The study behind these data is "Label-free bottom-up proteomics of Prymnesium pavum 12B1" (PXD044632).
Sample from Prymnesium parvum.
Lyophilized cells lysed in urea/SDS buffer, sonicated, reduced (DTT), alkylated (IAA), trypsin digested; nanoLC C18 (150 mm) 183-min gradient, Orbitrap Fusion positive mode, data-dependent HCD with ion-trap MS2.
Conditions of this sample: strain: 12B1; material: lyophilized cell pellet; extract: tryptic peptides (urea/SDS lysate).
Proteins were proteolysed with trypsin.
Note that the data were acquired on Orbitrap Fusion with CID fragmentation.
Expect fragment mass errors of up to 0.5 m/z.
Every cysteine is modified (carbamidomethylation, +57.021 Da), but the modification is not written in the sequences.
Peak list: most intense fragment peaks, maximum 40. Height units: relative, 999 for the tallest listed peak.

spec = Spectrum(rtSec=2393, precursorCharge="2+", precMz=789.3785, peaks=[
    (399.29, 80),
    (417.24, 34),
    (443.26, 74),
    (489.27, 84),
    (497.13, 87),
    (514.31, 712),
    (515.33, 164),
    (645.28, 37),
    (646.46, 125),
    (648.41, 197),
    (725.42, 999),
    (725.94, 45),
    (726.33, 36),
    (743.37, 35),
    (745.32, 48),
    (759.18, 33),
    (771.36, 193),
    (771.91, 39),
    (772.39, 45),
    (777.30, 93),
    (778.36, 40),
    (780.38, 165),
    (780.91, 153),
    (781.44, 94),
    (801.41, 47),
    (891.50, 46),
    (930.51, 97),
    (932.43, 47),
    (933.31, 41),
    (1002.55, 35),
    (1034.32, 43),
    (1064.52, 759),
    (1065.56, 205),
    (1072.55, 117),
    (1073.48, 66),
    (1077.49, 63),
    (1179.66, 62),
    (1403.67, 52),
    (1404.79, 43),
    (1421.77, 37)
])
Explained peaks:
y10: 1064.52
b4: 514.31
y10 iso1: 1065.56
y6: 648.41
precursor-H2O(2+): 780.38
b4 iso1: 515.33
b10: 1072.55
b8: 930.51
y7: 777.30
y4-NH3: 489.27
b3: 399.29
b10 iso1: 1073.48
y11: 1179.66
b7: 801.41
y7 iso1: 778.36
y13: 1421.77
Peptide matches:
1. RLEDGTEEAAPYAR (prob. 99%)
Modifications: none; Molecular formula: C66H104N20O25; Error: -3.6 ppm; Protein: Uncharacterized protein (AB1Y20_012749, A0AB34IIR4); Location: 208-221; Observed mass: 1576.742 Da; Order taken from the database: L2-E3, G5-E7, P11-R14